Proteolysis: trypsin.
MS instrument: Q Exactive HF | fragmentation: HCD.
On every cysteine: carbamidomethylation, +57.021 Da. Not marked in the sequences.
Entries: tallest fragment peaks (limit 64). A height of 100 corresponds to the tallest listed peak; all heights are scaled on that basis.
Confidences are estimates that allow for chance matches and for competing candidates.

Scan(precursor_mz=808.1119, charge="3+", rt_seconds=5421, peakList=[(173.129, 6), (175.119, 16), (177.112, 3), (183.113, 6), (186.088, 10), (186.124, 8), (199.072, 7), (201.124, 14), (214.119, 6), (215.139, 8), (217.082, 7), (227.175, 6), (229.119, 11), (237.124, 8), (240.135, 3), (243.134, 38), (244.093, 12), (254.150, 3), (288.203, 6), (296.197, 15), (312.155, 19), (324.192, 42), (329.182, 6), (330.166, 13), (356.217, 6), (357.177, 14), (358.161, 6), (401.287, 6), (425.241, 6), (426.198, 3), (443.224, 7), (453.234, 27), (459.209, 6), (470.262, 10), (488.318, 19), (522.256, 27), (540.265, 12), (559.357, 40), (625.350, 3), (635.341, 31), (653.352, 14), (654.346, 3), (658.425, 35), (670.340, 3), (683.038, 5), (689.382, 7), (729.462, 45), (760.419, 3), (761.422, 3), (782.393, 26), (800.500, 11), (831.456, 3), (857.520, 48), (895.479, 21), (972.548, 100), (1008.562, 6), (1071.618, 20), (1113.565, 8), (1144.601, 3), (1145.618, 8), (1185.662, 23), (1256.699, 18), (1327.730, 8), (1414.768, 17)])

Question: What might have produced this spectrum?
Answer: [Gln->pyro-Glu]-QVIESIELLSAANVDGAAVASLLR
ID confidence: 0.99

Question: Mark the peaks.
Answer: 175.119 y1, 288.203 y2, 401.287 y3, 488.318 y4, 559.357 y5, 658.425 y6, 729.462 y7, 800.500 y8, 857.520 y9, 972.548 y10, 1071.618 y11, 1185.662 y12, 1256.699 y13, 1327.730 y14, 1414.768 y15, 324.192 b3, 453.234 b4, 540.265 b5, 653.352 b6, 782.393 b7, 895.479 b8, 1008.562 b9, 522.256 b5-H2O, 635.341 b6-H2O, 183.113 a2, 296.197 a3, 425.241 a4, 173.129 SI-CO internal, 186.088 AN internal, 186.124 NV-CO internal, 199.072 ES-H2O internal, 201.124 SI internal, 214.119 NV internal, 215.139 IE-CO internal, 217.082 ES internal, 227.175 LL internal, 243.134 IE internal, 244.093 DGA internal, 312.155 IES-H2O internal, 329.182 AVAS internal, 330.166 IES internal, 356.217 IEL internal, 459.209 ESIE internal

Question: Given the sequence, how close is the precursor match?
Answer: Using the theoretical m/z of 808.1111, one obtains an error of +1.0 ppm.

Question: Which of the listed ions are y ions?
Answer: y1, y2, y3, y4, y5, y6, y7, y8, y9, y10, y11, y12, y13, y14 and y15.

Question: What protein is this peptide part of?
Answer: DUF1177 domain-containing protein (H16_A2301, Q0K9C4), residues 5 to 28.